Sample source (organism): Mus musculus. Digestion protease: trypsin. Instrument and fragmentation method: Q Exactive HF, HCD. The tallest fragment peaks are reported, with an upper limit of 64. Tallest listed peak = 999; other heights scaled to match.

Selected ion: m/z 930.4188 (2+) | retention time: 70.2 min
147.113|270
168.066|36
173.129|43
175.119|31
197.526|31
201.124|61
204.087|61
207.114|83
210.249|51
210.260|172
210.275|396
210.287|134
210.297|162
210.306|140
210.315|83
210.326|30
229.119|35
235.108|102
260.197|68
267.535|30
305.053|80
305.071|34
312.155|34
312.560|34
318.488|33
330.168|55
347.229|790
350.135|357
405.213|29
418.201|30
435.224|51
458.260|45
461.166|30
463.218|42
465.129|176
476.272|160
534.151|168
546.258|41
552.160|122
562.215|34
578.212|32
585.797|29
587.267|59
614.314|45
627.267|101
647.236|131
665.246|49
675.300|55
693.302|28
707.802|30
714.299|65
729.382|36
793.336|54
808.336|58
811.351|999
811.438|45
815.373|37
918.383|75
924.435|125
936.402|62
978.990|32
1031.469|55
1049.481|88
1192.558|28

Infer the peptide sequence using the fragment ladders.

With a charge of 2+, the precursor at m/z 930.4188 amounts to 1858.823 Da as a neutral molecule.

y ladder from the C-terminus, baseline water + proton = 19.018:
y1 147.113: +128.095 = K
y2 260.197: +113.084 = L/I
y3 347.229: +87.032 = S
y4 476.272: +129.043 = E
y5 627.267: +150.995 = C(+47.98)
y6 714.299: +87.032 = S
y7 811.351: +97.052 = P
y8 924.435: +113.084 = L/I
Subtracting the last y ion from MH+: 935.40 = a stretch that the mass alone does not identify

In the b series, reading runs from the N-terminus and begins at a proton (1.007):
b2 235.108: +234.101 = a gap consistent with A + Y, or F + S, or H + P
b3 350.135: +115.027 = D
b4 463.218: +113.083 = L/I
b? 808.336: +345.118 = a stretch that the mass alone does not identify
b? 936.402: +128.066 = Q
b? 1049.481: +113.079 = L/I

Reading, N- to C-terminus: [234.101]DL[345.118]QLPSC[Trioxidation]ESLK (unresolved stretches are given as masses). L = Leu or Ile.

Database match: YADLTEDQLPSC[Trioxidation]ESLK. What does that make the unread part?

- YA: calculated 234.100, observed 234.101
- TED: calculated 345.117, observed 345.118
Calculated mass 1858.814 Da; observed 1858.823 Da.

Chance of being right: 90%
Peak assignments:
- y1, 147.113
- SL-CO internal, 173.129
- SL internal, 201.124
- a2, 207.114
- DL internal, 229.119
- b2, 235.108
- y2, 260.197
- DLT-H2O internal, 312.155
- DLT internal, 330.168
- y3, 347.229
- b3, 350.135
- a4, 435.224
- y4-H2O, 458.260
- b4, 463.218
- PSC[Trioxidation]E internal, 465.129
- y4, 476.272
- b5-H2O, 546.258
- PSC[Trioxidation]ES internal, 552.160
- y5, 627.267
- PSC[Trioxidation]ESL internal, 665.246
- b6-H2O, 675.300
- y6, 714.299
- y7-H2O, 793.336
- b7, 808.336
- y7, 811.351
- b8-H2O, 918.383
- y8, 924.435
- b8, 936.402
- b9-H2O, 1031.469
- b9, 1049.481